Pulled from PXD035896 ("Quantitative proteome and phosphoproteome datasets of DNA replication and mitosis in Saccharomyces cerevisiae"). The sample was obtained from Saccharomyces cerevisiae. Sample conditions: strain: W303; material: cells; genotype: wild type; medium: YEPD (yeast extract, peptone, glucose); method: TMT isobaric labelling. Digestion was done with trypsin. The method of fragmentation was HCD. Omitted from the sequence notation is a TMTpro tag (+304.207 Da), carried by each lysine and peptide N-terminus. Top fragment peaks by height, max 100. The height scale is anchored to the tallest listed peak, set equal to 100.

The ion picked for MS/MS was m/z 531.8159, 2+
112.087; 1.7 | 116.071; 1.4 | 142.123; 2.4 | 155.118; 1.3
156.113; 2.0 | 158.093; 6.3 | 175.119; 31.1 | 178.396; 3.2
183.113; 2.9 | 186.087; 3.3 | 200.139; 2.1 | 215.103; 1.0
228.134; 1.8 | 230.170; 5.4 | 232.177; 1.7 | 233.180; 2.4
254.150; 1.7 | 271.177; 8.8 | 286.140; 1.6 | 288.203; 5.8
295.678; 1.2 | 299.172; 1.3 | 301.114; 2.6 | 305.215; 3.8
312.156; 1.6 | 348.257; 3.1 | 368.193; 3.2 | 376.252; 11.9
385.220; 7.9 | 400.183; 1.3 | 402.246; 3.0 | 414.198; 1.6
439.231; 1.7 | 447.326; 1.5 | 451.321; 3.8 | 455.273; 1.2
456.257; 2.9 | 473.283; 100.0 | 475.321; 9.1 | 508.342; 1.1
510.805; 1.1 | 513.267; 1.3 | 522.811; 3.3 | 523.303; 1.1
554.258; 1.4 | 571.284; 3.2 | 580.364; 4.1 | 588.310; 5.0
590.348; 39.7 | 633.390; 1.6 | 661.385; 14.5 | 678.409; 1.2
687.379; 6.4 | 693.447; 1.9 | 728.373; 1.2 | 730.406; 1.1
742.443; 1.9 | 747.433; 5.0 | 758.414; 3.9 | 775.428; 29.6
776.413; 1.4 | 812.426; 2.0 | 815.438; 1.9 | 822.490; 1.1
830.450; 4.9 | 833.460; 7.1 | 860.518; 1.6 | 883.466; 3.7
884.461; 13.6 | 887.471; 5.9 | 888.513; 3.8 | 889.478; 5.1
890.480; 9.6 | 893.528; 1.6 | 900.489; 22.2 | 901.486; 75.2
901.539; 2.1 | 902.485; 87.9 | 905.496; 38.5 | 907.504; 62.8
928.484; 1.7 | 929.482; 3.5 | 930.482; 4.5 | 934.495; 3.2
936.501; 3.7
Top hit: AVDANLR
Estimated confidence: near certain, 99%
Theoretical neutral mass: 1061.6154 Da; Mass error: +1.7 ppm; Backbone bonds with an ion: 6 of 6; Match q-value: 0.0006; Protein: Homoisocitrate dehydrogenase, mitochondrial (LYS12, P40495); Residues: 339-345; Precursor neutral mass: 1061.617 Da; Order taken from the database: none
Ions assigned: 112.087 is immonium R-17, 158.093 is y1-17, 175.119 is y1, 186.087 is int(AN), 200.139 is int(NL-28), 215.103 is int(VD), 228.134 is int(NL), 271.177 is y2-17, 286.140 is int(VDA), 288.203 is y2, 299.172 is int(ANL), 301.114 is int(DAN), 305.215 is tag ion, 348.257 is a1, 376.252 is b1, 385.220 is y3-17, 400.183 is int(VDAN), 402.246 is y3, 414.198 is int(DANL), 447.326 is a2, 455.273 is y4-18, 456.257 is y4-17, 473.283 is y4, 475.321 is b2, 522.811 is parent-18^2+, 523.303 is parent-17^2+, 571.284 is y5-17, 588.310 is y5, 590.348 is b3, 633.390 is a4, 661.385 is b4, 687.379 is y6, 747.433 is a5, 775.428 is b5, 860.518 is a6, 888.513 is b6